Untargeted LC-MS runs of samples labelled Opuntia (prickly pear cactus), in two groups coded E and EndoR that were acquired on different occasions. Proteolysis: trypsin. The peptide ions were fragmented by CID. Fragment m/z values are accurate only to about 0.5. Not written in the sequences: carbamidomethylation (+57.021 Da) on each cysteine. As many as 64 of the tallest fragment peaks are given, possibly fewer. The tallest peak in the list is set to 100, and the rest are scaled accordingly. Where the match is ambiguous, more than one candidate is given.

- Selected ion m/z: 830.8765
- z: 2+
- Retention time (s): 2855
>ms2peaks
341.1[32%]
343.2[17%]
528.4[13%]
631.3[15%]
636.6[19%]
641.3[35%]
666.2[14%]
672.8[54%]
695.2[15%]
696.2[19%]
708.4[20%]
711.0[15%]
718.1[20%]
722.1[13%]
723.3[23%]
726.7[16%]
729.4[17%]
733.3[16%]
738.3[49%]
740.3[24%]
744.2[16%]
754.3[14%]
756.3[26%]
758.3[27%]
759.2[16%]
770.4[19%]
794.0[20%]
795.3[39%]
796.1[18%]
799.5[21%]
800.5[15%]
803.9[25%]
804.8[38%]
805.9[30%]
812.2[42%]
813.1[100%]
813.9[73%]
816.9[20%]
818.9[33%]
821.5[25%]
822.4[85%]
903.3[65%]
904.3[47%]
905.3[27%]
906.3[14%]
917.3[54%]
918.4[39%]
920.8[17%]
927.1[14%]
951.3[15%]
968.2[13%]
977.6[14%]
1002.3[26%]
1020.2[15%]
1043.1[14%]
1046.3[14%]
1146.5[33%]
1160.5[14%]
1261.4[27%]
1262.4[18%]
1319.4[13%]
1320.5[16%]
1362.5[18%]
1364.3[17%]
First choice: GQLTDGSVFDSSYER
Reliability: 99%
Modifications: none | Molecular formula: C70H105N19O28 | Precursor error: +0.5 ppm | Intensity explained: 25% | Measured neutral mass: 1659.738 Da | Order taken from the database: G1-Q2, G6-V8, S11-R15
Fragment annotation: 641.3 (y5) | 756.3 (y6) | 903.3 (y7) | 1146.5 (y10) | 1261.4 (y11) | 631.3 (y11 2+) | 1362.5 (y12) | 738.3 (y13 2+) | 758.3 (b8) | 740.3 (b8-H2O) | 1002.3 (y8 or b10-H2O) | 759.2 (b8 M+1) | 904.3 (y7 M+1) | 1262.4 (y11 M+1)